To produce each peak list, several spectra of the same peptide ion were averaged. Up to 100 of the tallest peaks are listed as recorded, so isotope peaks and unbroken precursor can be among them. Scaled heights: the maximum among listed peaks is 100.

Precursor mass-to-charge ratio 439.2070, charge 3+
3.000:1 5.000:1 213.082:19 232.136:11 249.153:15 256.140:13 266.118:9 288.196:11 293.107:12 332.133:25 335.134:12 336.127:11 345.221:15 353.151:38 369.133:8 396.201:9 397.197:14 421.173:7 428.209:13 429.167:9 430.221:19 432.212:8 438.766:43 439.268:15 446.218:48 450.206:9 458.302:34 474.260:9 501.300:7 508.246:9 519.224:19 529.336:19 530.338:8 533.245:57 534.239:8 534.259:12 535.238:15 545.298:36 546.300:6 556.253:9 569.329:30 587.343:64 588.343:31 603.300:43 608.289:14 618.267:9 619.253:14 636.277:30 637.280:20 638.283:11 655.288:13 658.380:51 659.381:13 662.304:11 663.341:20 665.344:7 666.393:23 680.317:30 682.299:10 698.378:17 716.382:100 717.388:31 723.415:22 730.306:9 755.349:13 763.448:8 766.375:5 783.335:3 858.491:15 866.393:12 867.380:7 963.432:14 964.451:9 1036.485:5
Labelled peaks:
y(4) 446.22
y(5) 533.25
y(6) 680.32
y(7) 866.39
y(8) 963.43
b(3) 353.15
b(4) 450.21
b(5) 636.28
b(6) 783.34
y(3)-NH3 332.13
y(4)-H2O 428.21
y(6)-H2O 662.30
b(3)-H2O 335.13
b(3)-NH3 336.13
b(5)-H2O 618.27
b(5)-NH3 619.25
a(5) 608.29
a(6) 755.35
internal NHPW 535.24
internal PWFSPD 730.31
y(5) isotope 534.24
b(5) isotope 637.28
b(5) 2nd isotope 638.28
y(8) isotope 964.45
Candidates, best first:
1) TNHPWFSPDSK (confidence 99%)
Mods: none
Molecular formula: C60H82N16O18
Calculated monoisotopic mass: 1314.5993 Da
Backbone bonds with an ion: 5 of 10
Residues the ladder does not order: T1-H3, P8-K11

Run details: The origin of the sample is Zea mays. Ions fragmented via CID.